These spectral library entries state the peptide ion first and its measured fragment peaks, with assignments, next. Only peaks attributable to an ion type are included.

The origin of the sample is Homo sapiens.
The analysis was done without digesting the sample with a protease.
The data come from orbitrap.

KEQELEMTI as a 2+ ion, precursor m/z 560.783
<peaks>
84.05 / 75 = imm. E-H2O,
84.08 / 382 = imm. K-NH3,
86.10 / 1000 = imm. L/I,
101.07 / 73 = imm. Q,
102.06 / 101 = imm. E,
104.05 / 317 = imm. M,
132.10 / 546 = y1,
205.10 / 85 = int(MT-CO),
215.09 / 39 = int(MT-H2O),
215.14 / 130 = y2-H2O,
233.10 / 99 = int(MT),
233.15 / 496 = y2,
240.13 / 47 = b2-H2O,
243.13 / 92 = int(EL),
258.11 / 46 = int(EQ),
258.15 / 47 = b2,
346.18 / 83 = y3-H2O,
386.20 / 50 = b3,
497.23 / 32 = b4-H2O,
515.25 / 102 = b4,
628.33 / 136 = b5,
729.37 / 31 = a6,
739.36 / 95 = b6-H2O,
740.35 / 70 = b6-NH3,
757.37 / 628 = b6,
870.40 / 36 = b7-H2O,
871.40 / 57 = b7-NH3,
888.42 / 467 = b7,
971.45 / 98 = b8-H2O,
989.47 / 163 = b8
</peaks>
Certainty: 0.99

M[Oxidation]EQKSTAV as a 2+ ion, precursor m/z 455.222
<peaks>
72.08 / 863 = imm. V,
74.06 / 388 = imm. T,
84.05 / 159 = imm. E-H2O,
84.08 / 568 = imm. K-NH3,
101.07 / 115 = imm. Q,
102.06 / 33 = imm. E,
118.09 / 1000 = y1,
145.10 / 49 = int(TA-CO),
173.09 / 164 = int(TA),
189.12 / 458 = y2,
249.09 / 213 = a2,
259.08 / 65 = b2-H2O,
277.09 / 109 = b2,
341.15 / 40 = b3-CH4SO,
352.16 / 118 = b6-H2O++,
387.68 / 45 = b7-H2O++,
405.14 / 150 = b3,
505.30 / 48 = y5,
616.33 / 67 = y6-NH3,
620.27 / 45 = b5,
633.36 / 82 = y6,
703.31 / 110 = b6-H2O,
721.32 / 111 = b6,
728.36 / 63 = b7-CH4SO,
744.39 / 38 = y7-H2O,
792.35 / 64 = b7
</peaks>
Certainty: 0.99

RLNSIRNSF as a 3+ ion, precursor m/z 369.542
<peaks>
86.10 / 517 = imm. L/I,
87.06 / 78 = imm. N,
112.09 / 44 = imm. R-NH3,
120.08 / 1000 = imm. F,
166.09 / 296 = y1,
242.20 / 32 = a2,
253.12 / 45 = y2,
270.20 / 109 = b2,
362.22 / 68 = b6-NH3++,
384.24 / 141 = b3,
418.75 / 48 = b7-H2O++,
419.24 / 93 = b7-NH3++,
443.27 / 115 = a4,
454.25 / 51 = b4-NH3,
462.26 / 80 = b8-H2O++,
471.27 / 498 = b4,
505.25 / 19 = y4-H2O,
506.24 / 60 = y4-NH3,
523.26 / 380 = y4,
584.36 / 37 = b5,
636.34 / 67 = y5,
723.38 / 40 = y6,
740.45 / 219 = b6,
826.50 / 96 = a7,
854.50 / 390 = b7,
924.50 / 143 = b8-NH3
</peaks>
Certainty: 0.99

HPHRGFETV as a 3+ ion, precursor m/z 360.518
<peaks>
84.05 / 37 = imm. E-H2O,
102.06 / 63 = imm. E,
110.07 / 1000 = imm. H,
118.09 / 432 = y1,
120.08 / 21 = imm. F,
201.12 / 64 = y2-H2O,
219.13 / 38 = y2,
235.12 / 333 = b2,
354.17 / 40 = b3-H2O,
357.68 / 27 = b6-H2O++,
481.73 / 60 = b8++,
595.31 / 43 = int(PHRGF),
704.38 / 79 = a6,
724.35 / 438 = int(PHRGFE),
732.37 / 156 = b6,
833.42 / 196 = a7,
843.40 / 292 = b7-H2O,
861.41 / 517 = b7,
944.45 / 248 = b8-H2O
</peaks>
Certainty: 0.95

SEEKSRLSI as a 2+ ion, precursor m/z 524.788
<peaks>
84.04 / 14 = imm. E-H2O,
84.08 / 38 = imm. K-NH3,
86.10 / 74 = imm. L/I,
102.06 / 26 = imm. E,
132.10 / 33 = y1,
189.09 / 194 = a2,
201.12 / 13 = y2-H2O,
217.08 / 202 = b2,
219.13 / 41 = y2,
346.12 / 27 = b3,
488.32 / 18 = y4,
575.35 / 231 = y5,
703.45 / 243 = y6,
717.35 / 58 = b6,
802.44 / 40 = a7,
814.48 / 188 = y7-H2O,
830.44 / 53 = b7,
832.49 / 432 = y7,
917.46 / 61 = b8,
943.52 / 91 = y8-H2O,
961.53 / 50 = y8,
1048.56 / 1000 = parent
</peaks>
Certainty: 0.99